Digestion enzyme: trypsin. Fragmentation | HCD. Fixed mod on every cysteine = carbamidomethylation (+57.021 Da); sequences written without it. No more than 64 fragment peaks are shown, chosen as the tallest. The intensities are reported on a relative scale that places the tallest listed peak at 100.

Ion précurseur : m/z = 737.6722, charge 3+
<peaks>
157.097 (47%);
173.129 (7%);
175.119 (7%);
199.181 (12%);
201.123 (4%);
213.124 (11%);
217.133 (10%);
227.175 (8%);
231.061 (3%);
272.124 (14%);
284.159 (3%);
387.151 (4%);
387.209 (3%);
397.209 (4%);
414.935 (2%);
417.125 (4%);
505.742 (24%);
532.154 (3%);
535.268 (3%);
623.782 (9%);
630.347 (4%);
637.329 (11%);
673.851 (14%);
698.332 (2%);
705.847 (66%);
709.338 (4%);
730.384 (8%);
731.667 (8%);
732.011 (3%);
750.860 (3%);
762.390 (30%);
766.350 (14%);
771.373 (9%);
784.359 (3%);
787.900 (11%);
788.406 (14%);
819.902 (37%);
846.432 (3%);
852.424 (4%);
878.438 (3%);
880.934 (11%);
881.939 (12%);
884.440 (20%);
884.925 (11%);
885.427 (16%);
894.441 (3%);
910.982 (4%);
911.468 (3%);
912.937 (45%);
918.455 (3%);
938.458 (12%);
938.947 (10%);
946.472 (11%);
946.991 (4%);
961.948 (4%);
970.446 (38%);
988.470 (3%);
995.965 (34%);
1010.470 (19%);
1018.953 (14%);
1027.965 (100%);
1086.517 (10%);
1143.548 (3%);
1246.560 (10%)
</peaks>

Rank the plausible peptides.
GVDDGEDIPREMLM[Oxidation]GIYER
Probability: 90%
Next best: GVDDGEDIPREM[Oxidation]LMGIYER (5%)
These differ only in where the modification sits.

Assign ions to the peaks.
157.097 → b2
175.119 → y1
231.061 → int(DD)
272.124 → b3
387.151 → b4
417.125 → int(DDGE)
505.742 → y8-H2O++
637.329 → y5
673.851 → y11-CH4SO++
705.847 → y11++
731.667 → precursor-H2O+++
762.390 → y12++
766.350 → y6-H2O
784.359 → y6
787.900 → y13-CH4SO++
788.406 → y13-CH4SO++ iso1
819.902 → y13++
880.934 → y15-CH4SO++
912.937 → y15++
970.446 → y16++
995.965 → y17-CH4SO++
1010.470 → y8-H2O
1018.953 → b18++
1027.965 → y17++

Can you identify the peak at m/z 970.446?
That's y16++ at m/z 970.446, in other words the last 16 residues (DGEDIPREMLMGIYER), charge 2+.

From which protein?
IQ motif and SEC7 domain-containing protein 1 (IQSEC1, Q6DN90), residues 688 to 706.